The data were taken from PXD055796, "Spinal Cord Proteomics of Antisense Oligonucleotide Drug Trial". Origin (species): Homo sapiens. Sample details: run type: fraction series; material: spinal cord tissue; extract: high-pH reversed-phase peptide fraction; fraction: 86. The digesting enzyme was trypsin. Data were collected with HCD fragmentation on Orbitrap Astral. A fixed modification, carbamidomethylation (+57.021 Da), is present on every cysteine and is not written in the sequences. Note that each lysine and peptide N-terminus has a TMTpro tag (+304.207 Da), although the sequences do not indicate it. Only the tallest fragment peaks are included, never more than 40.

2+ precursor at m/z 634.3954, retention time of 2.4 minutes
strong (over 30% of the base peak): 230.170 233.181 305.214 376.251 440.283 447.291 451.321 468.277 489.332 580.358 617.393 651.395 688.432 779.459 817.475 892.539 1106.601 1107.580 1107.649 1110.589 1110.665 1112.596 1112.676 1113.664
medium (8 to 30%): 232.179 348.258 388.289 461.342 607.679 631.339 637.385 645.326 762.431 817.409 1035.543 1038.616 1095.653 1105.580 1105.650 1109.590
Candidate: ALGAAEK
Posterior probability: 95%
Mods: only the fixed ones
Elemental formula: C44[13C]14H100N10[15N]4O16
Calculated mass: 1266.7793 Da
Precursor mass error: -2.4 ppm
Share of listed intensity explained: 42%
Backbone bonds with an ion: 5 of 6
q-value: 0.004
Measured neutral mass: 1266.776 Da
Annotation:
451.321  y1
580.358  y2
651.395  y3
779.459  y5
892.539  y6
376.251  b1
489.332  b2
617.393  b4
688.432  b5
817.475  b6
762.431  y5-17
348.258  a1
461.342  a2
305.214  intact tag